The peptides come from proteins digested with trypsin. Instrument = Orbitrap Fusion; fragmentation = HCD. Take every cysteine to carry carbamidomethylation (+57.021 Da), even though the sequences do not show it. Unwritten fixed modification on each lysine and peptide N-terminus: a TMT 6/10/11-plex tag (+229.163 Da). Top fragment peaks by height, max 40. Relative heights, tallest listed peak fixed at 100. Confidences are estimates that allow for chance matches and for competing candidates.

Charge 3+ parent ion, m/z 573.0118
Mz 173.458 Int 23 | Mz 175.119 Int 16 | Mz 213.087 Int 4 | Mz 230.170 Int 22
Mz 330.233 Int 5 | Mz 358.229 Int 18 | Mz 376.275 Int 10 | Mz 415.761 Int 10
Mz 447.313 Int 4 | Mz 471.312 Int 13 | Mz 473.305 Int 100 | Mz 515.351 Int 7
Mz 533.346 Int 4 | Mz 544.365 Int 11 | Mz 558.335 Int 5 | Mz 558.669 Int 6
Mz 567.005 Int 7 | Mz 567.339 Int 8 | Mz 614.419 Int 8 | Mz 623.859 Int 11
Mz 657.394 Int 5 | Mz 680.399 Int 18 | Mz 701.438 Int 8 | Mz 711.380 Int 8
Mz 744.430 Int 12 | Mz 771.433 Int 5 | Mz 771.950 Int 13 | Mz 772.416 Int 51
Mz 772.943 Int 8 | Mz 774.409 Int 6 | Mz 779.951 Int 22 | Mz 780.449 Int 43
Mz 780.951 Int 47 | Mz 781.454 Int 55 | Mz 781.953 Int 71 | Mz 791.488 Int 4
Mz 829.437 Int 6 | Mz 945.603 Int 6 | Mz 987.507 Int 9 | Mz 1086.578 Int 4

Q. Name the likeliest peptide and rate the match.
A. QLWDGTGVVKR
Confidence: secure, 99%

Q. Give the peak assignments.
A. 175.119 [y1] | 230.170 [cleaved tag] | 330.233 [a1] | 358.229 [b1] | 471.312 [b2] | 473.305 [y7(2+)] | 515.351 [y2-NH3] | 567.005 [parent-H2O(3+)] | 567.339 [parent-NH3(3+)] | 614.419 [y3-NH3] | 623.859 [y9(2+)] | 657.394 [b3] | 680.399 [y10(2+)] | 771.950 [b10(2+)] | 772.416 [b4] | 829.437 [b5] | 945.603 [y7] | 987.507 [b7] | 1086.578 [b8]

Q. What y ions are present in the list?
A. y1, y7, y9 and y10.

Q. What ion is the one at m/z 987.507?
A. m/z 987.507 is assigned as b7, that is, the first 7 residues (QLWDGTG), charge 1+.

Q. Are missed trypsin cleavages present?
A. 1 skipped, after K10.

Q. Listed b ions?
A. b1, b2, b3, b4, b5, b7, b8 and b10.